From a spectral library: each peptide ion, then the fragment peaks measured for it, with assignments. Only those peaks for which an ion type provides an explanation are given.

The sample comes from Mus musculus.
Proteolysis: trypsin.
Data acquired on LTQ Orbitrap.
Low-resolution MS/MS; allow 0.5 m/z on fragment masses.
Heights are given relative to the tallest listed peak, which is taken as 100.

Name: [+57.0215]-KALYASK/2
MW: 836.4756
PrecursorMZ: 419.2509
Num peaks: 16
129.1 3 y1-H2O+
147.1 3 y1+
186.1 22 b1+
234.2 4 y2+
239.3 3 b2-H2O+
240.3 8 b2-NH3+
305.3 4 y3+
353.4 3 b3-NH3+
468.4 8 y4+
469.5 2 y4+ isotope
581.3 38 y5+
604.4 3 b5+
652.4 100 y6+
653.5 28 y6+ isotope
691.4 7 b6+
692.5 2 b6+ isotope
Chance of being right: 85%